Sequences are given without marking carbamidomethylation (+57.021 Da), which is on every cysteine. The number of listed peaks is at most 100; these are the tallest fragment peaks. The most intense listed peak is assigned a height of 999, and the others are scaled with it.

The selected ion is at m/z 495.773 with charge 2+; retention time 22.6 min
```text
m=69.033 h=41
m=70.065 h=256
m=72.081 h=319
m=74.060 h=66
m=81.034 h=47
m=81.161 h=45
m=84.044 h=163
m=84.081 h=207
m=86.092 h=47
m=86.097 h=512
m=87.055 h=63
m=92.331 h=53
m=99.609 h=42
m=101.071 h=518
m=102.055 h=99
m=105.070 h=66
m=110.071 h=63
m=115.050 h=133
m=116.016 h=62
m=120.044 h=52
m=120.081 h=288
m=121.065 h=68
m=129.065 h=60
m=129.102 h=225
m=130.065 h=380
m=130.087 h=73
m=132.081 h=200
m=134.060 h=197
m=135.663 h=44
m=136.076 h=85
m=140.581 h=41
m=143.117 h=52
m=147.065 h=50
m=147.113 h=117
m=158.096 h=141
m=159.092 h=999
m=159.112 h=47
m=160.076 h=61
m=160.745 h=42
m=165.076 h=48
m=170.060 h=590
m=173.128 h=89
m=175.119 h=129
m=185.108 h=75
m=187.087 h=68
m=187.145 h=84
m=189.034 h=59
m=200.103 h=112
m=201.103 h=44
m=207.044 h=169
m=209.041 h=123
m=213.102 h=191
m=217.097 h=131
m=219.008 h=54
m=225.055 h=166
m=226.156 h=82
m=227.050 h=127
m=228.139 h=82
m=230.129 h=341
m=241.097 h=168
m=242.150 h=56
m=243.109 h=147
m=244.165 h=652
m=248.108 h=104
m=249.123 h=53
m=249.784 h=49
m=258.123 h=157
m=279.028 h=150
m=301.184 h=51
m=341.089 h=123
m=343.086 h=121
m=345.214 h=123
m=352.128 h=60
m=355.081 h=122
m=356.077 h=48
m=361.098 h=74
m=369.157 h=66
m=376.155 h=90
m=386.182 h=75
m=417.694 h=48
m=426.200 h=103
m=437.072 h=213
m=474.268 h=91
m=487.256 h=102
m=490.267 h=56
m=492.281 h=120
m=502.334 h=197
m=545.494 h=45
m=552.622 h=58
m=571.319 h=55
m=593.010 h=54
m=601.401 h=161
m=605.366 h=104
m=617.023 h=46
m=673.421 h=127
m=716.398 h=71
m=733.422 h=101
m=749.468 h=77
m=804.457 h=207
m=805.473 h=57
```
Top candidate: WAQIFTPK
Confidence: 99%
Modified residues: none; Molecular formula: C49H71N11O11; Calculated mass: 989.5335 Da; Backbone bonds with an ion: 7 of 7; Measured neutral mass: 989.531 Da
Fragment annotation: y1+ (147.113), y2+ (244.165), y3+ (345.214), y4+ (492.281), y5+ (605.366), y6+ (733.422), y7+ (804.457), b2+ (258.123), b3+ (386.182), y1-H2O+ (129.102), y1-NH3+ (130.087), y2-H2O+ (226.156), y4-H2O+ (474.268), y6-NH3+ (716.398), b3-NH3+ (369.157), a2+ (230.129), prec-NH3++ (487.256), QIFT internal (490.267), P immonium (70.065), T immonium (74.060), Q-NH3 immonium (84.044), K-NH3 immonium (84.081), L/I immonium (86.097), Q immonium (101.071), F immonium (120.081), W immonium (159.092)

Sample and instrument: Apoplastic fluid or o-chlorophenol-extracted culture medium proteins (or gel pieces) reduced with TCEP, alkylated, Lys-C/trypsin digested, C18 desalted; flagellin digests extracted without trypsin. Nano-LC C18, Q Exactive DDA, HCD top10. Experimental condition: organism: Arabidopsis thaliana; strain: Columbia; material: native 2D gel piece of submerged culture medium; genotype: wild type; medium: B5 liquid medium with 1% sucrose; extract: in-gel Lys-C/trypsin digest. Peptides were generated by digestion with trypsin. The measurements used Q Exactive as the mass spectrometer and HCD for fragmentation.